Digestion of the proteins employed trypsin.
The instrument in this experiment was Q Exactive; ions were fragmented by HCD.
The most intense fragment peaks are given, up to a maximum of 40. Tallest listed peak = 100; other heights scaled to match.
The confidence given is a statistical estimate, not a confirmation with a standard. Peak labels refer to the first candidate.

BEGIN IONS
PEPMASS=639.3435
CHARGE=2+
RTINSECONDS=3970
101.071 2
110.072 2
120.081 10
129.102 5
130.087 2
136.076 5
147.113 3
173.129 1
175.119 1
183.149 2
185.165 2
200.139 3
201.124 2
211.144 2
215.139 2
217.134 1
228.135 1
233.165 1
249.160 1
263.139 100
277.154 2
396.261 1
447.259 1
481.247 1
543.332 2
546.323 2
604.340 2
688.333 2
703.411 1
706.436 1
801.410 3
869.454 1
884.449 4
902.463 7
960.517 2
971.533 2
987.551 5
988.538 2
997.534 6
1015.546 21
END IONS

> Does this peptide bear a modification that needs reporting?
None to report.

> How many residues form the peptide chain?
11 residues in total.

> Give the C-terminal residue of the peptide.
F, that is, phenylalanine.

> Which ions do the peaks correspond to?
[(120.081, "immonium F"), (183.149, "int PL-CO"), (211.144, "int PL"), (215.139, "int TL"), (263.139, "y2"), (396.261, "b4"), (543.332, "b5"), (801.410, "b7"), (884.449, "b8-H2O"), (902.463, "b8"), (987.551, "a9"), (997.534, "b9-H2O"), (1015.546, "b9")]

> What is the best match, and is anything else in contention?
KGPLFEETLPF
Certainty: confident, 99%

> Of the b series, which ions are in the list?
b4, b5, b7, b8 and b9.

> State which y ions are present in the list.
y2.

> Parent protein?
glutathione transferase (PSYICH_LOCUS1989, A0A9P0G3H6), residues 122 to 132.